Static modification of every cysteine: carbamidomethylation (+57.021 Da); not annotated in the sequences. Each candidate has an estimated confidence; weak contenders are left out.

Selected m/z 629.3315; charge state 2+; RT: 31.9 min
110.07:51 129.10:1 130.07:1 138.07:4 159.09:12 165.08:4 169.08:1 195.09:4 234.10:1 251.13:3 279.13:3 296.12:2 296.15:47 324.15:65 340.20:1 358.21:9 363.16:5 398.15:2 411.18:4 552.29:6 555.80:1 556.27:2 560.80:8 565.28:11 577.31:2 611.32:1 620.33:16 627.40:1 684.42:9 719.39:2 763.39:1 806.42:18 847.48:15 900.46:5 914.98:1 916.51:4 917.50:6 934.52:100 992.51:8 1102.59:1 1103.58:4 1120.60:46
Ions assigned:
y4: 358.21
y6 +LR: 627.40
y7 +G: 684.42
y8 +Y: 847.48
y9 +S: 934.52
y10 +W: 1120.60
y10²⁺: 560.80
b2 +HW: 324.15
b3 +S: 411.18
b7: 900.46
y1-H2O: 129.10
y4-H2O: 340.20
y9-H2O: 916.51
y10-H2O: 1102.59
y10-NH3: 1103.58
y10-NH3²⁺: 552.29
a2: 296.15
prec-H2O²⁺: 620.33
H immonium: 110.07
W immonium: 159.09
Peptide call: HWSYGLRPGGK
Confidence: high
Runners-up: n/a
Modifications: none
Monoisotopic mass: 1256.6414 Da
Precursor mass error: +5.6 ppm
Source protein: Progonadoliberin-1 (GNRH1, P01148)
Position in protein: 25-35
Organism: Homo sapiens
Precursor neutral mass: 1256.648 Da

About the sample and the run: The sample is from Homo sapiens. Ion dissociation was performed by HCD.